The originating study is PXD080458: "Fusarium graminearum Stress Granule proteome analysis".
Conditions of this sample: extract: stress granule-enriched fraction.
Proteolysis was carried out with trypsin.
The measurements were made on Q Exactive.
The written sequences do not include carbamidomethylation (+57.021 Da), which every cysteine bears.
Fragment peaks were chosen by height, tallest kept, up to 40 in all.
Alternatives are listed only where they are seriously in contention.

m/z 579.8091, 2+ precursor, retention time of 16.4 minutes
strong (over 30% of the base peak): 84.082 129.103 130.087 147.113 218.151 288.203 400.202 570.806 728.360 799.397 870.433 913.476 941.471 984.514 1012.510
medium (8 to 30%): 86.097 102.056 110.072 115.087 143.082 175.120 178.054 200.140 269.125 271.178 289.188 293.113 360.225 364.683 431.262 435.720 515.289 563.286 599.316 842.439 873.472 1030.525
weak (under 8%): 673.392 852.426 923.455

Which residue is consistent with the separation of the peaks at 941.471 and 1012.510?
Gap of 71.039 observed, consistent with residue mass 71.037 for alanine (A).

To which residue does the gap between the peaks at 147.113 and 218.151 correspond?
Delta = 71.038; match: alanine (A) (residue mass 71.037).

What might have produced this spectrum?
{"EREALEAAAAK": "99%"}

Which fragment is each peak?
ion	m/z
y1	147.113
y1-H2O	129.103
y2	218.151
b9	941.471
b8	870.433
imm K-NH3	84.082
y1-NH3	130.087
b7	799.397
b10	1012.510
b7 2+	400.202
a9	913.476
b6	728.360
precursor-H2O 2+	570.806
a10	984.514
y3	289.188
y10 2+	515.289
b8 2+	435.720
a8	842.439
imm L/I	86.097
y2-H2O	200.140
y5	431.262
y3-H2O	271.178
y4	360.225
b5	599.316
a1	102.056
b6 2+	364.683
y9	873.472
b2-NH3	269.125
int(AA-CO)	115.087
int(AA)	143.082
b8-H2O	852.426
y7	673.392
b9-H2O	923.455